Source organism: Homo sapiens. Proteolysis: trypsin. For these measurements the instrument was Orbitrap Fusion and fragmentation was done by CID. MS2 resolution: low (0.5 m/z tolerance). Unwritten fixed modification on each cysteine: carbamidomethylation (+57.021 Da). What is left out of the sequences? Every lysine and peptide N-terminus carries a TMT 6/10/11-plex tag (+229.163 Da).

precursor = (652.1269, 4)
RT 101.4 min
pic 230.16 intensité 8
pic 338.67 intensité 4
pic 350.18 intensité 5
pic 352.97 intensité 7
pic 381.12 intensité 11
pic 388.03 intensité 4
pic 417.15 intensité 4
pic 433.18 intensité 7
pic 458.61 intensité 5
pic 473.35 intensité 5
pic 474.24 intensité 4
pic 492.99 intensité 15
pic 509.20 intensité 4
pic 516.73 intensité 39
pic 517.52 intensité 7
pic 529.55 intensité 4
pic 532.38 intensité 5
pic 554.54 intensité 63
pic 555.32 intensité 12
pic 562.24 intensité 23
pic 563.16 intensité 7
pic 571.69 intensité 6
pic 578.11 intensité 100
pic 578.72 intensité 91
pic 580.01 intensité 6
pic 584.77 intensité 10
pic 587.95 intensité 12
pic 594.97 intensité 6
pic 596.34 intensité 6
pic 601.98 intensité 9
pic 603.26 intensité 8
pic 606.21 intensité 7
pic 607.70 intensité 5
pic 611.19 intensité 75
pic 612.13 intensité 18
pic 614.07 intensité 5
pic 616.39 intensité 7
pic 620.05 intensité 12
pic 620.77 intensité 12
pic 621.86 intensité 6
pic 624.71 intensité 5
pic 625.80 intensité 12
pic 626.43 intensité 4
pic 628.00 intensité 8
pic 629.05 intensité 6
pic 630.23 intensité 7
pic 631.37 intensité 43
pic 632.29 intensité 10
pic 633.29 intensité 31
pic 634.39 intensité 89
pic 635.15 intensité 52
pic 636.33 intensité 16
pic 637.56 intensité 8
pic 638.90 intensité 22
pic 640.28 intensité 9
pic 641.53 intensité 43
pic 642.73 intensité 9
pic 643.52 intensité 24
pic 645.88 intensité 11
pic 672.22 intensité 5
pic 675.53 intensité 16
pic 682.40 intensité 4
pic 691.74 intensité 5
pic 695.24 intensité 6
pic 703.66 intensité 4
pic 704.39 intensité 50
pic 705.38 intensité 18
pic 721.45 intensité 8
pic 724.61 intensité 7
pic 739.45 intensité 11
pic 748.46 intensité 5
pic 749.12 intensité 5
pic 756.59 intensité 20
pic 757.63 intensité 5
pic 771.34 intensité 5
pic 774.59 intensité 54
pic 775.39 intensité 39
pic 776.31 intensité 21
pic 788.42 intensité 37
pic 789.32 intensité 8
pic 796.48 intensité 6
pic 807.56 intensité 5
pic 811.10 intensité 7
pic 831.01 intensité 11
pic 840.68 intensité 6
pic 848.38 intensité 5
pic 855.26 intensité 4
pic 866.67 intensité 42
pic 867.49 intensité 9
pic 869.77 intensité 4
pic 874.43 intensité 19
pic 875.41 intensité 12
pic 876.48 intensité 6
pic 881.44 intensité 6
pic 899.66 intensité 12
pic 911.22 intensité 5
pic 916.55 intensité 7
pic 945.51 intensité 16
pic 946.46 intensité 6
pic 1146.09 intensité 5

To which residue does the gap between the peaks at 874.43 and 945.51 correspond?
The gap equals 71.08 and corresponds to alanine (A), which has a residue mass of 71.04.

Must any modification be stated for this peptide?
The answer is no.

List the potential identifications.
1. KPPARPSAAAAAIAVAAAEEER, 99%

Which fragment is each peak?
{"b14³⁺": 578.11, "b15³⁺": 611.19, "b13³⁺": 554.54, "b12²⁺": 774.59, "y6": 704.39, "y20³⁺": 641.53, "b14²⁺": 866.67, "y7": 775.39, "b12³⁺": 516.73, "y5": 633.29, "y4": 562.24, "y7 iso1": 776.31, "y8": 874.43, "y6 iso1": 705.38, "y9": 945.51, "b11³⁺": 492.99, "y8 iso1": 875.41, "b13²⁺": 831.01, "b11²⁺": 739.45, "y3": 433.18, "y4 iso1": 563.16, "y9 iso1": 946.46}

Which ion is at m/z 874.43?
The signal at m/z 874.43 corresponds to y8, namely the last 8 residues (VAAAEEER), charge 1+.